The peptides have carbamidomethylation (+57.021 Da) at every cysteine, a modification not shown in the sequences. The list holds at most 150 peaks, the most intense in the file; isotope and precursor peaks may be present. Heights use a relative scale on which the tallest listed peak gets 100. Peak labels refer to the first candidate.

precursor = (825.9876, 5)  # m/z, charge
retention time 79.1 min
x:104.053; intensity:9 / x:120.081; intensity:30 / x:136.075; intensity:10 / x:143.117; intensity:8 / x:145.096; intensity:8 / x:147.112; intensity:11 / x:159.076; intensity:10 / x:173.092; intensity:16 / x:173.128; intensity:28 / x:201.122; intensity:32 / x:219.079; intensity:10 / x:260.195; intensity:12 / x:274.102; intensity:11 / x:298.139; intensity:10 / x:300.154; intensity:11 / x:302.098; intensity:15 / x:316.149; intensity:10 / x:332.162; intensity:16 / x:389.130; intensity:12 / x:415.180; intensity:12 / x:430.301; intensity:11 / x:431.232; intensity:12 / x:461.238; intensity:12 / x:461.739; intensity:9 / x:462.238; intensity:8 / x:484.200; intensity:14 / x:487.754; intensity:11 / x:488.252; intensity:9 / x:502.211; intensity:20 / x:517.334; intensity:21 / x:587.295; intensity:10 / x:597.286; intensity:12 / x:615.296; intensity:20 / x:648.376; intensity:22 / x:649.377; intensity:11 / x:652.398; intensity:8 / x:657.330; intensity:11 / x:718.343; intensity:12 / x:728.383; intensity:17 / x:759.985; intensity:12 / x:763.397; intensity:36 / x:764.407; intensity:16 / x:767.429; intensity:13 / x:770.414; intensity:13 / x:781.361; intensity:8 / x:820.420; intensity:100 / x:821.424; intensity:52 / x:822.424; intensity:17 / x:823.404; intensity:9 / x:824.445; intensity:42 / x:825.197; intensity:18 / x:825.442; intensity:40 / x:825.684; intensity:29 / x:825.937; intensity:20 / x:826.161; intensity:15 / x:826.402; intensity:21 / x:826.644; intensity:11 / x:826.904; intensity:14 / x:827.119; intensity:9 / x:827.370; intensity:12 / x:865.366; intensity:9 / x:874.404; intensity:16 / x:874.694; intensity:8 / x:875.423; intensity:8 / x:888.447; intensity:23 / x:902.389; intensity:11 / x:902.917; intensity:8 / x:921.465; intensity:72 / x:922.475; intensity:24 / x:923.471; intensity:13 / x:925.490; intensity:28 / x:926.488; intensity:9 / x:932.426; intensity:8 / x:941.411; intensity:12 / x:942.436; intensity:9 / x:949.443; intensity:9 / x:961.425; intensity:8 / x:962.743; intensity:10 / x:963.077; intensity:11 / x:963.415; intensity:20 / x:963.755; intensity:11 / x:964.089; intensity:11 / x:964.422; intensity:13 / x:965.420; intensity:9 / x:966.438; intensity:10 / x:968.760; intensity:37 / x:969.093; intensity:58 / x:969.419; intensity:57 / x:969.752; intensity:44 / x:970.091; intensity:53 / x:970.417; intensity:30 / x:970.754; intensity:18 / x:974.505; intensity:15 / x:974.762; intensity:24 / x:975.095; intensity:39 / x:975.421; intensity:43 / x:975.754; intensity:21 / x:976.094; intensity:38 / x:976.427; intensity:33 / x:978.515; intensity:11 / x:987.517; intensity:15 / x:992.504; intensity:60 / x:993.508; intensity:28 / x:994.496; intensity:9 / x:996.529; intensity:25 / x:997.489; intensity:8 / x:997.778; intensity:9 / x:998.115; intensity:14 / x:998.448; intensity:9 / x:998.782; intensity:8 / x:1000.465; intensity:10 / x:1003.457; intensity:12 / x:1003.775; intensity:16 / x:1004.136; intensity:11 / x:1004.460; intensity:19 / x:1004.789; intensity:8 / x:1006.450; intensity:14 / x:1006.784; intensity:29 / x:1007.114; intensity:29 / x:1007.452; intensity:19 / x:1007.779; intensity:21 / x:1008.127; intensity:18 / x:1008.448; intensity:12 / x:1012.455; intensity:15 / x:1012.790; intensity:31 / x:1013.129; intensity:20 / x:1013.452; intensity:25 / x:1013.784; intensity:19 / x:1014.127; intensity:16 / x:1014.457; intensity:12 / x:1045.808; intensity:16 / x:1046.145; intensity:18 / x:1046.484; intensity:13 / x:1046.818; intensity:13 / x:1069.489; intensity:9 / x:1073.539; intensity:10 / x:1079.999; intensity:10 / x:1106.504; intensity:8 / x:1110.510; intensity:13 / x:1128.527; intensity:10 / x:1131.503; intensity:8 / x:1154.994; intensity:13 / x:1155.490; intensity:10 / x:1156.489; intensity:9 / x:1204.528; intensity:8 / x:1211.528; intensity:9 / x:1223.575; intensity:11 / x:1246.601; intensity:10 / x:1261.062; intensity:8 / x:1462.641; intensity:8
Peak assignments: 147.112 [y(1) +K], 260.195 [y(2) +L], 430.301 [y(4) +GL], 517.334 [y(5) +S], 648.376 [y(6) +M], 763.397 [y(7) +D], 820.420 [y(8) +G], 921.465 [y(9) +T], 461.238 [y(9)(2+)], 992.504 [y(10) +A], 201.122 [b(2) +LS], 316.149 [b(3) +D], 502.211 [b(5) +GE], 615.296 [b(6) +L], 728.383 [b(7) +L], 974.762 [b(27)(3+)], 1012.455 [b(28)(3+) +L], 974.505 [y(10)-H2O], 487.754 [y(10)-H2O(2+)], 298.139 [b(3)-H2O], 484.200 [b(5)-H2O], 597.286 [b(6)-H2O], 173.128 [a(2)], 145.096 [int AT-CO], 159.076 [int TG], 173.092 [int AT], 219.079 [int MS], 274.102 [int TGD], 300.154 [int GEL], 302.098 [int DGE], 389.130 [int SDGE], 415.180 [int DGEL], 104.053 [imm M], 120.081 [imm F], 461.739 [y(9)(2+) iso1], 462.238 [y(9)(2+) iso2], 488.252 [y(10)-H2O(2+) iso1], 649.377 [y(6) iso1], 764.407 [y(7) iso1], 821.424 [y(8) iso1], 822.424 [y(8) iso2], 922.475 [y(9) iso1], 923.471 [y(9) iso2], 975.095 [b(27)(3+) iso1], 975.421 [b(27)(3+) iso2], 975.754 [b(27)(3+) iso3], 993.508 [y(10) iso1], 1012.790 [b(28)(3+) iso1], 1013.129 [b(28)(3+) iso2]
Peptide candidates:
#1 LSDGELLFECAGHKDSVTCAGFSHDSTLVATGDMSGLLK, probability 0.90
Calculated mass: 4124.9129 Da; Explained intensity: 40%; Cleavages seen: 16 of 38; Species: Homo sapiens; Precursor neutral mass: 4124.902 Da; Residues the ladder does not order: L1-S2, G4-E5, F8-T27, G36-L37

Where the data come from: The sample was obtained from Homo sapiens. Proteolysis: trypsin. The spectra were recorded with HCD fragmentation.